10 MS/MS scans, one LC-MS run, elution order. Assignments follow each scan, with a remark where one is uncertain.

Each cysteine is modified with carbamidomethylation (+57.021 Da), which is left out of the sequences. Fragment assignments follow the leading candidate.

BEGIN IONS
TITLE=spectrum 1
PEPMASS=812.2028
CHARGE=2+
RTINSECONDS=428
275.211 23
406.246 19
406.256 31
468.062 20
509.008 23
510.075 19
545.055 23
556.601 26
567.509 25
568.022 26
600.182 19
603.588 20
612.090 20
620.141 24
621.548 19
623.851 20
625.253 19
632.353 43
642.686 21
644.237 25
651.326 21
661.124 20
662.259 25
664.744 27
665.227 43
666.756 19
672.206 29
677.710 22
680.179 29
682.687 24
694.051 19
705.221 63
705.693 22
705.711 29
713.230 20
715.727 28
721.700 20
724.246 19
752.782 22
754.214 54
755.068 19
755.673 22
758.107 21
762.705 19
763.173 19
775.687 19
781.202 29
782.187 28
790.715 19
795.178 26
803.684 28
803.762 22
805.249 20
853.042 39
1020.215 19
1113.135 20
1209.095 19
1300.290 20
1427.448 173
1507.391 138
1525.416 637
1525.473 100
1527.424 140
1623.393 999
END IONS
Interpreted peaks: no assignments
Plausible peptides: none found

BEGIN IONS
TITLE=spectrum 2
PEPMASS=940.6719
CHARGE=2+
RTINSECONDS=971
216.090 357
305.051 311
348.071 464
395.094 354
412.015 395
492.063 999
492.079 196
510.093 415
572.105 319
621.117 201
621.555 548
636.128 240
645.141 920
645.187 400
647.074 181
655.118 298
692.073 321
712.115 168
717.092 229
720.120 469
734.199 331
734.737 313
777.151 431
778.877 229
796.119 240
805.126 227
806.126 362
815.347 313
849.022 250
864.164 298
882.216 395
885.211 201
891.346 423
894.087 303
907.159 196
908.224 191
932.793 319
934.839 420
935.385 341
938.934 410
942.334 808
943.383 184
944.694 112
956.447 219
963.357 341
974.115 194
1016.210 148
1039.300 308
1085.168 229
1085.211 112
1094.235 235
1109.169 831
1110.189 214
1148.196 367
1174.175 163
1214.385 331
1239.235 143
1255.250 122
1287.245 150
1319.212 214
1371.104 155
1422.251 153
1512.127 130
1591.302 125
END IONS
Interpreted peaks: no assignments
Plausible peptides: not identified

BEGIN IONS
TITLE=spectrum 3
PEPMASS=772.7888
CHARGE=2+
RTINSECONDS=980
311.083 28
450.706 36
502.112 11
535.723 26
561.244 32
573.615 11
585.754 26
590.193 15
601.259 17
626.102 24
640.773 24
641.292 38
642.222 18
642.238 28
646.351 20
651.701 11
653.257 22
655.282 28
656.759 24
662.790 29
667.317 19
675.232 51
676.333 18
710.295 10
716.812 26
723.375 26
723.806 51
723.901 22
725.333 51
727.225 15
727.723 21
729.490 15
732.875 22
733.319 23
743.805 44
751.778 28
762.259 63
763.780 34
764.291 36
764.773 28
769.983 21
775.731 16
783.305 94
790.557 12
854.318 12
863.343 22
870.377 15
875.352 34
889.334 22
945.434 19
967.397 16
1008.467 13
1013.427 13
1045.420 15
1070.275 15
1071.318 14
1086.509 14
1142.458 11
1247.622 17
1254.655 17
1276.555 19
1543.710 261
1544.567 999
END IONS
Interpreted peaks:
- 675.232: y4+
- 762.259: y5+
- 875.352: y6+
- 783.305: b7+
- 967.397: b9+
- 723.806: parent-H3PO4++
- 763.780: parent-H2O++
- 1544.567: parent+
Plausible peptides:
1. CGEEGHLSPY(+79.97)CR 90%
Protein: Zinc finger CCHC domain-containing protein 3 (ZCCHC3, Q9NUD5)
Stretches of unproven order: C1-H6, Y10-R12

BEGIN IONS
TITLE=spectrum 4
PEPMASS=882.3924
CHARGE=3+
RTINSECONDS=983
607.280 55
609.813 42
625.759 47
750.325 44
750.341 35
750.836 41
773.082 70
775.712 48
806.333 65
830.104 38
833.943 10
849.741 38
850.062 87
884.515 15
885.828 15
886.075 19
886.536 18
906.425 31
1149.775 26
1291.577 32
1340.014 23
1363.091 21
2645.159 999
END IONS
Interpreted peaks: no assignments
Plausible peptides: no reliable match

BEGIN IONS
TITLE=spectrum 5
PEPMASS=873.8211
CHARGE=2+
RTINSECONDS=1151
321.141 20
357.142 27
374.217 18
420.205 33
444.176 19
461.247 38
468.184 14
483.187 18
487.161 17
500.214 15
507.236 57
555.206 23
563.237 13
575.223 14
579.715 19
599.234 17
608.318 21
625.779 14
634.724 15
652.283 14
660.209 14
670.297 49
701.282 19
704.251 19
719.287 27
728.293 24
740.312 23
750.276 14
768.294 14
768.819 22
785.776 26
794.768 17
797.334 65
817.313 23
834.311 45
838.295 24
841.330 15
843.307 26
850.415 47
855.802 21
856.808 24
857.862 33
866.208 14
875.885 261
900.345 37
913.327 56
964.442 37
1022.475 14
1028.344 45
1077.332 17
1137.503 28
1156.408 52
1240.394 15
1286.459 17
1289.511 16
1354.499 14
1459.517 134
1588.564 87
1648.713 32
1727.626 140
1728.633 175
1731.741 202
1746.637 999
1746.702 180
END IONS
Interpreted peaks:
- 420.205: y3+
- 507.236: y4+
- 670.297: y5+
- 913.327: y6+
- 1028.344: y7+
- 1156.408: y8+
- 1459.517: y11+
- 1588.564: y12+
- 838.295: y13++
- 719.287: b7+
- 834.311: b8+
- 1077.332: b9+
- 1240.394: b10+
- 652.283: y5-H2O+
- 634.724: y9-NH3++
- 1354.499: y10-H2O+
- 785.776: y12-H2O++
- 357.142: b4-H2O+
- 444.176: b5-H2O+
- 701.282: b7-H2O+
- 1746.637: parent+
Plausible peptides:
1. ASESSEQDY(+79.97)YSNMR 99%
Protein: RNA-binding protein 45 (RBM45, Q8IUH3)
Stretches of unproven order: S4-E6, N12-R14

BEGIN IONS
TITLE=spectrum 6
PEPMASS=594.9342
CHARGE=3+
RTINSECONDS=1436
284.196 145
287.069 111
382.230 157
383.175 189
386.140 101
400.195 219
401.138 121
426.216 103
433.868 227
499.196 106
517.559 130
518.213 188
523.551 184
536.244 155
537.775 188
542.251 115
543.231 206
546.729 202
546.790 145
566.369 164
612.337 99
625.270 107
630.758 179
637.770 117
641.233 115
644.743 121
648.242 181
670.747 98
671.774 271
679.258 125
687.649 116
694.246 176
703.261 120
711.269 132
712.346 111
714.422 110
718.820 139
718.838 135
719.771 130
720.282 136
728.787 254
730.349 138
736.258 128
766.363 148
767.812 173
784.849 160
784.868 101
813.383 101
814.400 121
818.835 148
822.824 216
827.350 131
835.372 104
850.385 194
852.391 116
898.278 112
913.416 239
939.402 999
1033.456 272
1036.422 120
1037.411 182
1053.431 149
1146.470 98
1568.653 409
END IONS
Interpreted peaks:
- 939.402: y7+
- 1053.431: y8+
- 1568.653: y12+
- 523.551: y12+++
- 835.372: y13++
- 730.349: b6+
- 818.835: b13++
- 1036.422: y8-NH3+
- 518.213: y8-H2O++
- 719.771: y11-NH3++
- 712.346: b6-H2O+
- 913.416: b8-H2O+
Plausible peptides:
1. LTLNCQNSY(+79.97)VEPHK 55%

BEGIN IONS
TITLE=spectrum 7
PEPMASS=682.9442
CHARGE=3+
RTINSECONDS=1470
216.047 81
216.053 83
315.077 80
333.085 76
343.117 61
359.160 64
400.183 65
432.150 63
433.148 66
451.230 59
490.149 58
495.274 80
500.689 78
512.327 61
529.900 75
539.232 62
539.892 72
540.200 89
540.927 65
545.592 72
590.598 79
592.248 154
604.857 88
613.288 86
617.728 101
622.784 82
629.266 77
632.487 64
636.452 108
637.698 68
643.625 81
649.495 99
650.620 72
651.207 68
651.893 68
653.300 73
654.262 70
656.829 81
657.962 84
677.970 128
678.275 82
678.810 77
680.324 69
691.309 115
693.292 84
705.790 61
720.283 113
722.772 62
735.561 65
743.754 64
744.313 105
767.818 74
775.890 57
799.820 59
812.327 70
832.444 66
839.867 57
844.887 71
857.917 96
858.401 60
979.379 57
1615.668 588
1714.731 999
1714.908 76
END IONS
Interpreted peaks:
- 333.085: y2+
- 432.150: y3+
- 744.313: b14++
- 1615.668: b15+
- 1714.731: b16+
- 979.379: b17++
- 799.820: b15-NH3++
Plausible peptides:
1. GPGTHMSEPPHNNMQVY(+79.97)A 60%

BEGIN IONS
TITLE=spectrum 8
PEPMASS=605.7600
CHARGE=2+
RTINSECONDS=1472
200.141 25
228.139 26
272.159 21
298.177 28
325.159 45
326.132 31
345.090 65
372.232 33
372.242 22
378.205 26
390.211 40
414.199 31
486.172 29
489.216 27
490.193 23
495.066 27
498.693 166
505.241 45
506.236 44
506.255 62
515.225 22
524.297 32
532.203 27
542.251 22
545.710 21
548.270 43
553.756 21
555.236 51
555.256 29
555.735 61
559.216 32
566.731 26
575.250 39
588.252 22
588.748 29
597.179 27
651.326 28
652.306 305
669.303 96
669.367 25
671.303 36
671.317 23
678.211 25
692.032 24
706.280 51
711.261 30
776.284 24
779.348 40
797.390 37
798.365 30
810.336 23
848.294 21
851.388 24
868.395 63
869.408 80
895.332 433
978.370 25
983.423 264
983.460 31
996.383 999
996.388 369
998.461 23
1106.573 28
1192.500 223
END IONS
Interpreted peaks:
- 390.211: y3+
- 505.241: y4+
- 652.306: y5+
- 895.332: y6+
- 996.383: y7+
- 498.693: y7++
- 555.236: y8++
- 559.216: b4+
- 706.280: b5+
- 978.370: y7-H2O+
- 298.177: b3-H2O+
- 555.735: y8++ isotope
Plausible peptides:
1. TITY(+79.97)FDSQR 99%
Protein: Sentrin-specific protease 3 (SENP3, Q9H4L4)
Stretches of unproven order: S7-R9

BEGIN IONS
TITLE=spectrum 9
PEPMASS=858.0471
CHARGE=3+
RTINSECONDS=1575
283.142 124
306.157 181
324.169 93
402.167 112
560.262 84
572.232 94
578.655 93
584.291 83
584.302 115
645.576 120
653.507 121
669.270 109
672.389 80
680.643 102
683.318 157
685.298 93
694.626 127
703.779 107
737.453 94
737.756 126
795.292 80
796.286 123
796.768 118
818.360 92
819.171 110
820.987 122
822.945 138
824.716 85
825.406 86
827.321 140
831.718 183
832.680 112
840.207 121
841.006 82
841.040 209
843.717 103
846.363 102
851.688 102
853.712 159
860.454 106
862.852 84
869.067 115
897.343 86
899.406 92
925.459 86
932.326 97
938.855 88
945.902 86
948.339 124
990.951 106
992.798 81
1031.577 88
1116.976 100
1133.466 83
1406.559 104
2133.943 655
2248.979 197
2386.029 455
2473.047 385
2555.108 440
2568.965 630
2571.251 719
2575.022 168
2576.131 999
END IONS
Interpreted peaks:
- 1406.559: y11+
- 703.779: y11++
- 2133.943: y17+
- 2248.979: y18+
- 2386.029: y19+
- 2473.047: y20+
- 324.169: b3+
- 683.318: b6+
- 818.360: b13++
- 306.157: b3-H2O+
Plausible peptides:
1. VSHDPFAQQRPY(+79.97)ENFQNTEGK 90%
Protein: Receptor-interacting serine/threonine-protein kinase 1 (RIPK1, Q13546)
Stretches of unproven order: P5-F6, A7-R10, P11-E13, N14-K21

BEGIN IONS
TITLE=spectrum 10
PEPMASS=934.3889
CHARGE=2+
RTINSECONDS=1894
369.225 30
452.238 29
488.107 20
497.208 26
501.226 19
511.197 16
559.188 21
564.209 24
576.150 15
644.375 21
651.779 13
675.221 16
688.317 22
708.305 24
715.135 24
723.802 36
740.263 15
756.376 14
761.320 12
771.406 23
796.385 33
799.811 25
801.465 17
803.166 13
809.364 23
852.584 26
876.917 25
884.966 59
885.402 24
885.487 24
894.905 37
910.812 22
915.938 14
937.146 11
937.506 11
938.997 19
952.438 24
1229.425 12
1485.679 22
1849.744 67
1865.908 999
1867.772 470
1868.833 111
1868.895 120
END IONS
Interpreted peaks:
- 576.150: b4+
- 675.221: b5+
- 885.402: parent-H3PO4++
- 1867.772: parent+
Plausible peptides:
1. CTY(+79.97)AVGNHDFIEAYK 45%
2. CT(+79.97)YAVGNHDFIEAYK 15%

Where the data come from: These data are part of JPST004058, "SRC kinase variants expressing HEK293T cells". Sample origin: Homo sapiens. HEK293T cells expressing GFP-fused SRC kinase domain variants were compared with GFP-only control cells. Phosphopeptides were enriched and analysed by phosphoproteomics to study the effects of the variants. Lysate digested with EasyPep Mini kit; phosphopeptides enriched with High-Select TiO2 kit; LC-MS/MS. Experimental condition: strain: HEK293T; material: cell lysate; extract: TiO2 phosphopeptide enrichment. Cleavage enzyme: trypsin.